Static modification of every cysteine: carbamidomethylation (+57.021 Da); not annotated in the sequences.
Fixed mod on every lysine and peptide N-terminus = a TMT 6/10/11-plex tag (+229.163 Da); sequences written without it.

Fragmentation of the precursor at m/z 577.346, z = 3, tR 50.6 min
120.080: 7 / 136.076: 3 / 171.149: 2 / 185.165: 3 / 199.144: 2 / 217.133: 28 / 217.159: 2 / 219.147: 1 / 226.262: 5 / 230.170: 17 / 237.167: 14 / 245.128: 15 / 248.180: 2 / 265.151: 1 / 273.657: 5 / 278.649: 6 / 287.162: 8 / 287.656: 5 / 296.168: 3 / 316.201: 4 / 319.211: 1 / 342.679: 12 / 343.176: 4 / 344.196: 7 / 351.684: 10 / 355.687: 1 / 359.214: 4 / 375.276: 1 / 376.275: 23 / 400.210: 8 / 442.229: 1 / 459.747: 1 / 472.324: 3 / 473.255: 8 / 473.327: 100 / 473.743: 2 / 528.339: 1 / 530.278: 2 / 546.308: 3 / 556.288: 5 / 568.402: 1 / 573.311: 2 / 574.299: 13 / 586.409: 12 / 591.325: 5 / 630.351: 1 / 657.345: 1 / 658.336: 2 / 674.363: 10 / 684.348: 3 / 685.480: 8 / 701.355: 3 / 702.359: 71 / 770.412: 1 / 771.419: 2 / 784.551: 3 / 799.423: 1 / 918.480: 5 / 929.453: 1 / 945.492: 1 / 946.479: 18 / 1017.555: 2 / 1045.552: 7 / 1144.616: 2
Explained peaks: {"473.327": "y2", "702.359": "b4", "217.133": "int(PF-28)", "376.275": "y1", "946.479": "b6", "230.170": "cleaved tag", "245.128": "int(PF)", "237.167": "y2^2+", "574.299": "b3", "586.409": "y3", "674.363": "a4", "473.255": "b2", "685.480": "y4", "1045.552": "b7", "120.080": "imm(F)", "344.196": "int(PFV)", "918.480": "a6", "556.288": "b3-18", "359.214": "b1", "684.348": "b4-18", "546.308": "a3", "784.551": "y5", "1017.555": "a7", "171.149": "int(VV-28)", "199.144": "int(VV)", "1144.616": "b8", "929.453": "b6-17", "568.402": "y3-18"}
Peptide: ENTQPFVVLPK, very strong, 99%
Molecular formula: C75[13C]8H134N16[15N]2O21; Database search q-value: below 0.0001; Protein: Protein Niban 1 (NIBAN1, Q9BZQ8); Taxon: Homo sapiens

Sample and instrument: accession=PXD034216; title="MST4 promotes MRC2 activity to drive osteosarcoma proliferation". The sample was prepared from Homo sapiens. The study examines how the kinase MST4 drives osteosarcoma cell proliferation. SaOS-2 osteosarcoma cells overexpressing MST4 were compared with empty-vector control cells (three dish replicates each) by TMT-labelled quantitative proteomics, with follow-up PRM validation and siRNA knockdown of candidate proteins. Conditions of this sample: strain: SaOS-2; material: osteosarcoma cells; tmt mix: MST4 overexpression and empty vector control, three replicates each. The enzyme used for digestion was trypsin. The measurements used Orbitrap Fusion as the mass spectrometer and HCD for fragmentation.